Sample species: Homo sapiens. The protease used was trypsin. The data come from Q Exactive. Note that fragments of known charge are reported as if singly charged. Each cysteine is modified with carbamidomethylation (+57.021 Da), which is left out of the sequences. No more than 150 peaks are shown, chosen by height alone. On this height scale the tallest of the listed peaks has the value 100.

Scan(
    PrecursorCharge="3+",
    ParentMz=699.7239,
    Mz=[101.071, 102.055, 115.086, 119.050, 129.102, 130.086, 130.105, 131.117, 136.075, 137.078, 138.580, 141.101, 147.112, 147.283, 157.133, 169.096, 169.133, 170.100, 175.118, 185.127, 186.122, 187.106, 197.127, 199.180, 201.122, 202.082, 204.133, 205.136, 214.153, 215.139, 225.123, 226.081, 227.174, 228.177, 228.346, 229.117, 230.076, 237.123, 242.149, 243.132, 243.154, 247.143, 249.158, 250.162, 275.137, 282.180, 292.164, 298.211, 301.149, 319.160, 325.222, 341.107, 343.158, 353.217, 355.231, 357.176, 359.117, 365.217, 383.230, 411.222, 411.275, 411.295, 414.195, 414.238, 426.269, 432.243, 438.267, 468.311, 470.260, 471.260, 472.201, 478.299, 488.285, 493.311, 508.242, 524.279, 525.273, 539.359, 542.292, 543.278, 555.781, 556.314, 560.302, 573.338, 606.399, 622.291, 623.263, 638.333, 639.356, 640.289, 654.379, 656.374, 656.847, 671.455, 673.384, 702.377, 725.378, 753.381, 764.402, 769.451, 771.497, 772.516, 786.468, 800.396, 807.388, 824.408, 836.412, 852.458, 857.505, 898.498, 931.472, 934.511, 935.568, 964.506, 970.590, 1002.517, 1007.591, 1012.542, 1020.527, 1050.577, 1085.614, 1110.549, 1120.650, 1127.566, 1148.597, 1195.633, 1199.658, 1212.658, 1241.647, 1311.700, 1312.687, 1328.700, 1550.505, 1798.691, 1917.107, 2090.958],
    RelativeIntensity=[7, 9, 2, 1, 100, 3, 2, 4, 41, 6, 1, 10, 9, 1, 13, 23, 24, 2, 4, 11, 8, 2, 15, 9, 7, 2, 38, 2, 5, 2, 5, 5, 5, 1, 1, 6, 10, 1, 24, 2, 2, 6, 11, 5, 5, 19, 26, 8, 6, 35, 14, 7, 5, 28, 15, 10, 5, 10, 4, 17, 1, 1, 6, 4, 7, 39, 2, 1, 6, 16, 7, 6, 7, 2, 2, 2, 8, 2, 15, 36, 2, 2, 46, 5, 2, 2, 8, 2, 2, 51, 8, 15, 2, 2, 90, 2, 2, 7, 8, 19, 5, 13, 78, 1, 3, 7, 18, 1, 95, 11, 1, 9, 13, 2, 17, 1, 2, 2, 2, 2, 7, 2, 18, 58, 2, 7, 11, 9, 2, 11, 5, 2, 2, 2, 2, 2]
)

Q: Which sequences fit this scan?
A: YKPVPALENDLALLQLDGK
Conf.: 99%

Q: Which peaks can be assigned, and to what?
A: y1-H2O+ 129.102, y8+ 857.505, y6+ 673.384, y7+ 786.468, b10+ 1127.566, internal-PALEND 640.289, y5+ 560.302, Imm-Y 136.075, y4+ 432.243, y2+ 204.133, y5-NH3+ 543.278, y3+ 319.160, b2+ 292.164, internal-LQ 242.149, internal-PV-CO 169.133, internal-PA 169.096, b7+ 769.451, internal-PAL 282.180, internal-PALE 411.222, y9+ 970.590, b4-NH3+ 471.260, b6+ 656.374, internal-LLQ 355.231, internal-PV 197.127, y5-H2O+ 542.292, internal-KPV 325.222, internal-AL-CO 157.133, internal-AL 185.127, y11+ 1199.658, b12+ 1311.700, b8+ 898.498, internal-ND 230.076, internal-PVPA 365.217, internal-PA-CO 141.101, internal-LEN 357.176, Imm-E 102.055, y1+ 147.112, internal-LL-CO 199.180, y2-H2O+ 186.122, internal-LAL 298.211, b4+ 488.285, internal-DL-CO 201.122, internal-LEND 472.201, internal-ALLQ 426.269, Imm-Q 101.071, y10+ 1085.614, internal-END-H2O 341.107, Imm-Y 13C 137.078, internal-DL 229.117, internal-NDLA 414.195, internal-LQLD 470.260, internal-PVPAL 478.299, y3-H2O+ 301.149, b2-NH3+ 275.137, internal-LL 227.174, internal-END 359.117, internal-LQ-CO 214.153, internal-LE-H2O 225.123, internal-NDL 343.158, y1-NH3+ 130.086, b9+ 1012.542, internal-LE 243.132, y1-H2O+ 13C 130.105, internal-LE-CO 215.139, y12+ 1328.700, y2+ 13C 205.136, internal-PA 13C 170.100, internal-ND-CO 202.082, b10-NH3+ 1110.549, internal-LQ 13C 243.154, y2-NH3+ 187.106, internal-LL 13C 228.177, internal-LALL 411.295

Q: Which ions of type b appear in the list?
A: b2, b4, b6, b7, b8, b9, b10 and b12.

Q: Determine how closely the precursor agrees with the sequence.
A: Computed m/z 699.7245, giving -0.9 ppm error.